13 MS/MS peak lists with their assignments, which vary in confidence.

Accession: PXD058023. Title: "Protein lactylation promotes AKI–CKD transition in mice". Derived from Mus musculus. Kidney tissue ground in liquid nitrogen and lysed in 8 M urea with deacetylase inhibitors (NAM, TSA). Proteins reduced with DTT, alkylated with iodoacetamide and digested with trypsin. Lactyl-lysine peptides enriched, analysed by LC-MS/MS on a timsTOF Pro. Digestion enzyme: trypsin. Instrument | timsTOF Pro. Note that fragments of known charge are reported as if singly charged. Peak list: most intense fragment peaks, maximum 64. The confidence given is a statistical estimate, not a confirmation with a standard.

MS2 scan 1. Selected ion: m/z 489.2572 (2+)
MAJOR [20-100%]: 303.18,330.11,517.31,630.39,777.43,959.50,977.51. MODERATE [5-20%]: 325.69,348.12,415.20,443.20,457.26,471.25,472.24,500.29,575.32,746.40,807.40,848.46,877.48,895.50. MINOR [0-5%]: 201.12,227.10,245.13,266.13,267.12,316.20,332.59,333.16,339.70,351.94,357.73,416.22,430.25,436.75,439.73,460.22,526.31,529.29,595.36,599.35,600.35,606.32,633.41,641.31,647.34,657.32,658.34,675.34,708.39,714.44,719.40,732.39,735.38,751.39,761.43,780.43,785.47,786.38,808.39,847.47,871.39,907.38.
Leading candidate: EAM(+15.99)LK(+86.04)QR, probability 0.90
Calculated mass: 976.5012 Da
Bonds covered: 5 of 6
Annotated peaks: y(2) at 303.18 | b(3)-H2O at 330.11 | y(6)-NH3 2+ at 416.22 | b(4)-H2O at 443.20 | p-CH4SO 2+ at 457.26 | y(3)-NH3 at 500.29 | y(3) at 517.31 | y(4) at 630.39 | a(5) at 647.34 | b(5) at 675.34 | y(5) at 777.43 | b(6)-NH3 at 786.38 | y(6) at 848.46 | p at 977.51

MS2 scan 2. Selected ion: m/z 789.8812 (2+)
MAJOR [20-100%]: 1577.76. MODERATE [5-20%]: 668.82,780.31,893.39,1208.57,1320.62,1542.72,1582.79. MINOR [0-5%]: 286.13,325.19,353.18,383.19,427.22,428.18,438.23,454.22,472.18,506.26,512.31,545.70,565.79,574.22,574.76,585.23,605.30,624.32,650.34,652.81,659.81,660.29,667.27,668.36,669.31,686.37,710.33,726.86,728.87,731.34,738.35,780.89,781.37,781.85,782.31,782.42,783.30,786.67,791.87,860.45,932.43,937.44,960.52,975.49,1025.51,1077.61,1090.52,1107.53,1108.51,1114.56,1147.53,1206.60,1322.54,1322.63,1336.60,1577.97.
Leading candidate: ELQTK(+86.04)IDEMEEK, probability 0.40
Annotated peaks: b(3)-H2O at 353.18 | b(4)-H2O at 454.22 | y(10)-H2O 2+ at 659.81 | b(5)-H2O at 668.36 | y(10) 2+ at 668.82 | b(5) at 686.37 | y(6) at 780.31 | p-H2O 2+ at 780.89 | p-NH3 2+ at 781.37 | b(6)-NH3 at 782.42 | y(7) at 893.39 | b(8)-H2O at 1025.51 | y(8) at 1107.53 | y(9) at 1208.57

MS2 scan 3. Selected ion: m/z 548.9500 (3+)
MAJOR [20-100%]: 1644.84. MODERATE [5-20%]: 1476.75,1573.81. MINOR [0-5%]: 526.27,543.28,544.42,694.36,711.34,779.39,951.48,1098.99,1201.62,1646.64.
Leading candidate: APGFAHLAGLDK(+86.04)M(+15.99)SK, probability 0.35
Annotated peaks: b(7) at 694.36 | y(8) at 951.48 | y(10) at 1201.62 | y(13) at 1476.75 | y(14) at 1573.81 | p at 1644.84

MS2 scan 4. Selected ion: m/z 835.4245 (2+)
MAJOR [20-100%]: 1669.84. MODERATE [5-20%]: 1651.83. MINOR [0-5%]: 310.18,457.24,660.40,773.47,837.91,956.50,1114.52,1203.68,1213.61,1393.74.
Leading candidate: EFSHK(+86.04)NWVVFYK, probability 0.35
Annotated peaks: y(2) at 310.18 | y(3) at 457.24 | b(8) at 1114.52 | b(9) at 1213.61 | y(10) at 1393.74 | p at 1669.84

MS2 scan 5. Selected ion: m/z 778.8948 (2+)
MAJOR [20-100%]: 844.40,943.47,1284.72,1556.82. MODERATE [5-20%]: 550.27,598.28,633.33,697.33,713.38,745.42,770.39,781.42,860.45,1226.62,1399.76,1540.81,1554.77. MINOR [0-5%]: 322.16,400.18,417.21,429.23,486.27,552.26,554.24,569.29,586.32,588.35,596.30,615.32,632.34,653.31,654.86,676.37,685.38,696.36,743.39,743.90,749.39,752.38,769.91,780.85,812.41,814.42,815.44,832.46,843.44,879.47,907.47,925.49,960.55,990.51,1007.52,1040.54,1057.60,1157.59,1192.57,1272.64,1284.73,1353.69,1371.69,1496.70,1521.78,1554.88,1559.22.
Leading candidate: ANVDK(+86.04)VFFDLM(+15.99)R, probability 0.90
Calculated mass: 1555.7705 Da
Bonds covered: 9 of 11
Annotated peaks: y(2) at 322.16 | b(4) at 400.18 | y(4) at 550.27 | b(5)-H2O at 596.30 | a(6) at 685.38 | b(6)-NH3 at 696.36 | y(5) at 697.33 | b(6) at 713.38 | y(11) 2+ at 743.39 | p-NH3 2+ at 770.39 | a(7) at 832.46 | b(7)-NH3 at 843.44 | y(6) at 844.40 | b(7) at 860.45 | y(7)-CH4SO at 879.47 | y(7) at 943.47 | b(8)-NH3 at 990.51 | b(8) at 1007.52 | y(8) at 1157.59 | y(9) at 1272.64 | y(10)-H2O at 1353.69 | y(10) at 1371.69

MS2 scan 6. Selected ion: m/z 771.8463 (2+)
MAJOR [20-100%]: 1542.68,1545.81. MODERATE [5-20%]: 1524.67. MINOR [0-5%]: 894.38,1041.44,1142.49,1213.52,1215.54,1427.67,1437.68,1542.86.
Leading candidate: DK(+86.04)ATFGC(+57.02)HETYK, probability 0.40
Annotated peaks: y(7) at 894.38 | y(8) at 1041.44 | y(9) at 1142.49 | y(10) at 1213.52 | y(11) at 1427.67 | p at 1542.68

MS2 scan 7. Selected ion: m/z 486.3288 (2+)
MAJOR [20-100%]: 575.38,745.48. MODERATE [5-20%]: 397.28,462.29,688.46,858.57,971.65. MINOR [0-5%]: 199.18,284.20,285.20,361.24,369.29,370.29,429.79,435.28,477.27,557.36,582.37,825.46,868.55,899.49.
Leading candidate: LLGIITK(+86.04)K, probability 0.85
Calculated mass: 970.6427 Da
Bonds covered: 6 of 7
Annotated peaks: a(2) at 199.18 | b(3) at 284.20 | y(2) at 361.24 | a(4) at 369.29 | b(4) at 397.28 | y(7) 2+ at 429.79 | y(3) at 462.29 | y(4)-H2O at 557.36 | y(4) at 575.38 | y(5) at 688.46 | y(6) at 745.48 | y(7) at 858.57 | p at 971.65

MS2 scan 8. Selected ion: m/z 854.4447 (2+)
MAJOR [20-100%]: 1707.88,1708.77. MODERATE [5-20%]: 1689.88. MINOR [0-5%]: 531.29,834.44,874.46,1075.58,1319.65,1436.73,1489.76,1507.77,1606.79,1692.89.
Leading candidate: TVATFNSIK(+86.04)ELNER, probability 0.40
Annotated peaks: y(4) at 531.29 | b(8) at 834.44 | y(6) at 874.46 | y(11) at 1436.73 | y(12)-H2O at 1489.76 | y(12) at 1507.77 | p at 1707.88

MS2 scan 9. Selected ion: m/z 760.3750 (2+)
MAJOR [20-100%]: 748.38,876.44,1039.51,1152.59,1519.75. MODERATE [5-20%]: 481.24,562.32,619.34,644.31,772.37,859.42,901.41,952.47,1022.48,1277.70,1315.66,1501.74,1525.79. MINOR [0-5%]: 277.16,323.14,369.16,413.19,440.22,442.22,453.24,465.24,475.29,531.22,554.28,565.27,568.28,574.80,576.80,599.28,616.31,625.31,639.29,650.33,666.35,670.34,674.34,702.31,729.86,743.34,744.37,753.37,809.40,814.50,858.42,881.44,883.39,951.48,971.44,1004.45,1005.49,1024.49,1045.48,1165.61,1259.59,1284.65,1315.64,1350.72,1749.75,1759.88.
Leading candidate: GFYIYQEGSK(+86.04)NK, probability 0.90
Calculated mass: 1518.7355 Da
Bonds covered: 9 of 11
Annotated peaks: internal YI at 277.16 | internal YIY at 440.22 | y(3) at 475.29 | b(4) at 481.24 | y(4) at 562.32 | y(9)-NH3 2+ at 568.28 | y(9) 2+ at 576.80 | a(5) at 616.31 | y(5) at 619.34 | b(5) at 644.31 | a(6) at 744.37 | y(6) at 748.38 | b(6) at 772.37 | y(7)-H2O at 858.42 | y(7)-NH3 at 859.42 | y(7) at 876.44 | b(7)-H2O at 883.39 | b(7) at 901.41 | y(8)-NH3 at 1022.48 | y(8) at 1039.51 | y(9) at 1152.59 | b(10) at 1259.59 | y(10) at 1315.66 | p at 1519.75

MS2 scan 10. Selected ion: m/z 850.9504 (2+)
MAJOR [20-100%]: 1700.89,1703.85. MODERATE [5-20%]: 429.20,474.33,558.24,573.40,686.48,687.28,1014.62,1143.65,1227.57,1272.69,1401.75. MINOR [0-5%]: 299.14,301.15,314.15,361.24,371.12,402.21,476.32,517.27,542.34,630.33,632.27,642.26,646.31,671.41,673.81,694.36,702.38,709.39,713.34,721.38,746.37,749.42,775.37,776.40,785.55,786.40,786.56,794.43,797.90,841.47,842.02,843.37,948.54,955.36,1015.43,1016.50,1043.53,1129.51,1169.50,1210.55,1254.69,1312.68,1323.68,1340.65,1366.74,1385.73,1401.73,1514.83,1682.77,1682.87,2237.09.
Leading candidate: DALEEEDNVLVLK(+86.04)K, probability 0.90
Calculated mass: 1699.8880 Da
Bonds covered: 10 of 13
Annotated peaks: y(2) at 361.24 | b(4) at 429.20 | y(3) at 474.33 | b(5) at 558.24 | y(4) at 573.40 | y(5) at 686.48 | b(6) at 687.28 | y(6) at 785.55 | y(8) at 1014.62 | b(9) at 1015.43 | y(9) at 1143.65 | b(11)-NH3 at 1210.55 | b(11) at 1227.57 | y(10)-H2O at 1254.69 | y(10) at 1272.69 | b(12) at 1340.65 | y(11) at 1401.75 | y(12) at 1514.83 | p at 1700.89

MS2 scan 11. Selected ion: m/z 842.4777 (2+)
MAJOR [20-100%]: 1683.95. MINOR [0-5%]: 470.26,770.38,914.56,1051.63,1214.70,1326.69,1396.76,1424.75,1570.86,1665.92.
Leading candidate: IGAEVYHNLK(+86.04)NVIK, probability 0.40
Annotated peaks: b(5) at 470.26 | b(7) at 770.38 | y(7) at 914.56 | y(8) at 1051.63 | y(9) at 1214.70 | a(12) at 1396.76 | b(12) at 1424.75 | y(13) at 1570.86 | p at 1683.95

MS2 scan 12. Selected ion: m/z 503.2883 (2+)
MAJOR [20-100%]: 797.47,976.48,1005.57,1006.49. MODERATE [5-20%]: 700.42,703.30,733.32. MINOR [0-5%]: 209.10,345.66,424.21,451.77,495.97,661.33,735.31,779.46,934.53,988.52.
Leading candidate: AHPPELK(+86.04)K, probability 0.35
Annotated peaks: b(2) at 209.10 | y(5) at 700.42 | y(6)-H2O at 779.46 | y(6) at 797.47 | y(7) at 934.53 | p at 1005.57

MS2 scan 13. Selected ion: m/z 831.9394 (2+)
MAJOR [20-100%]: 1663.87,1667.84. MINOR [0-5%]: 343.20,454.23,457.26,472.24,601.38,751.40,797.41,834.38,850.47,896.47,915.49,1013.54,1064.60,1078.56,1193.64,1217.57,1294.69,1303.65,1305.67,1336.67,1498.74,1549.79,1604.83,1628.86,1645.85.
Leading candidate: LK(+86.04)EQYDAELQALR, probability 0.40
Annotated peaks: b(3) at 457.26 | y(8) at 915.49 | y(9) at 1078.56 | y(12) at 1549.79